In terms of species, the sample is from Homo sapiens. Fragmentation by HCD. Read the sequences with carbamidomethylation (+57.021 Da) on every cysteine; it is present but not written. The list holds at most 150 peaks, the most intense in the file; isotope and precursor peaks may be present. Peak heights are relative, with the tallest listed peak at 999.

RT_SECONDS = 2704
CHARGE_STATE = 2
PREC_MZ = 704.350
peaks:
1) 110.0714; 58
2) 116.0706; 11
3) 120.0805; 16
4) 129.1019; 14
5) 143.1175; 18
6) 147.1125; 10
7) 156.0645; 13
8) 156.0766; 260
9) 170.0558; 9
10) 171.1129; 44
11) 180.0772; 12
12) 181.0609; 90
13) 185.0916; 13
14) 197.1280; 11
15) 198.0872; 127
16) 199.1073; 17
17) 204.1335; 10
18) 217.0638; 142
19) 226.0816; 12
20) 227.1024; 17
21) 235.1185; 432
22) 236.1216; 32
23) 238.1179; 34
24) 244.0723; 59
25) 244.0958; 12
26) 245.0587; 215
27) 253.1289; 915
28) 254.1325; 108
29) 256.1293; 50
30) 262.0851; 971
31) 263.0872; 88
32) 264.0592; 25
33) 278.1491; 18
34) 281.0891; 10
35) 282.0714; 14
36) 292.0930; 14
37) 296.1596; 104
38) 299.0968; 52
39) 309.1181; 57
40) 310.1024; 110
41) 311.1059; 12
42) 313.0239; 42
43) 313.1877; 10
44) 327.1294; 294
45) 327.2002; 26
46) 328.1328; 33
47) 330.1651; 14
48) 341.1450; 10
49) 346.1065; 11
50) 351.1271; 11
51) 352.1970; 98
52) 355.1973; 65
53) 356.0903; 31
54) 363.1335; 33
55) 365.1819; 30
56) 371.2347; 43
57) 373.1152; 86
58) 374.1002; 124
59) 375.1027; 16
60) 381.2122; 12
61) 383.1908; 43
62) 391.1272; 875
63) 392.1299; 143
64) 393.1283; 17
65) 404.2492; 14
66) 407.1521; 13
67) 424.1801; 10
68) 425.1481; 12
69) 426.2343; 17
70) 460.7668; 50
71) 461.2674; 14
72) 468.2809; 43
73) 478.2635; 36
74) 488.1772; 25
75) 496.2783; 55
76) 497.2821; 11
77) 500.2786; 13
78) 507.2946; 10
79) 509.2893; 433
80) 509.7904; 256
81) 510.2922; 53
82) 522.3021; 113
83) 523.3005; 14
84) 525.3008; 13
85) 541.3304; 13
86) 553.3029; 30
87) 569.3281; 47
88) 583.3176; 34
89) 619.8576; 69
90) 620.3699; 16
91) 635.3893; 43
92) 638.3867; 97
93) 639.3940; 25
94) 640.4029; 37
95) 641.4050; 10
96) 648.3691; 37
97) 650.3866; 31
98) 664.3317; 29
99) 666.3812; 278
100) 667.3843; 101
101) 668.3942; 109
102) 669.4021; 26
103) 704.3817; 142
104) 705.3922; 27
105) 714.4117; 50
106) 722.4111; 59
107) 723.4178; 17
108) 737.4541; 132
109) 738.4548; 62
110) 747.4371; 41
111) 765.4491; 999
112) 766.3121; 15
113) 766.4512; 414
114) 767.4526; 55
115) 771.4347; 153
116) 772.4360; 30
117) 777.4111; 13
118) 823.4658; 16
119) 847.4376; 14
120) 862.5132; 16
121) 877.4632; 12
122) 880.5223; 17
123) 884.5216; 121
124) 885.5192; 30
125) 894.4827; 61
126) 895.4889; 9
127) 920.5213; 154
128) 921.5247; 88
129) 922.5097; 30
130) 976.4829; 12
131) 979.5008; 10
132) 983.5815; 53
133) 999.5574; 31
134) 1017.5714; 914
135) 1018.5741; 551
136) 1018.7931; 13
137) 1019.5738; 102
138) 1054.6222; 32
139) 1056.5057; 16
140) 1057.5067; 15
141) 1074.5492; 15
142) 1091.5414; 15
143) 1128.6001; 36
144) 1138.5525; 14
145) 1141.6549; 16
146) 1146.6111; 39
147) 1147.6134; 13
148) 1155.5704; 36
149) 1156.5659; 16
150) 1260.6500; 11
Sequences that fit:
* M(ox)NEPPTSLGLVPH (very strong)
Formula: C61H98N16O20S
Intensity explained: 64%
From protein: Ubiquitin-like modifier-activating enzyme ATG7 (ATG7, O95352)
Protein's organism: Homo sapiens
Stretches of unproven order: G9-L10
Labelled peaks: 262.09 = b2, 253.13 = y2, 1017.57 = y10, 391.13 = b3, 1018.57 = y10 iso1, 509.29 = y10++, 235.12 = y2-H2O, 327.13 = b3-CH4SO, 156.08 = y1, 509.79 = y10++ iso1, 245.06 = b2-NH3, 920.52 = y9, 392.13 = b3 iso1, 198.09 = b2-CH4SO, 374.10 = b3-NH3, 522.30 = y5, 254.13 = y2 iso1, 296.16 = int PPT, 1019.57 = y10 iso2, 352.20 = y3, 263.09 = b2 iso1, 921.52 = y9 iso1, 373.12 = b3-H2O, 244.07 = b2-H2O, 722.41 = y7, 110.07 = Imm-H, 496.28 = int PPTSL, 510.29 = y10++ iso2, 460.77 = y9++, 569.33 = int PTSLGL, 171.11 = int LG, 383.19 = int PPTS, 635.39 = y6, 1146.61 = y11, 1128.60 = y11-H2O, 1155.57 = b11, 328.13 = b3-CH4SO iso1, 363.13 = a3, 236.12 = y2-H2O iso1, 999.56 = y10-H2O, 488.18 = b4, 278.15 = int PPT-H2O, 143.12 = int LG-CO, 723.42 = y7 iso1, 227.10 = int EP, 199.11 = int PT, 375.10 = b3-NH3 iso1, 1056.51 = b10, 1156.57 = b11 iso1, 823.47 = y8, 1057.51 = b10 iso1, 523.30 = y5 iso1, 461.27 = y9++ iso1, 1138.55 = b11-NH3, 1147.61 = y11 iso1, 500.28 = y10-H2O++, 197.13 = int VP, 497.28 = int PPTSL iso1, 1260.65 = y12, 424.18 = b4-CH4SO, 341.15 = int NEP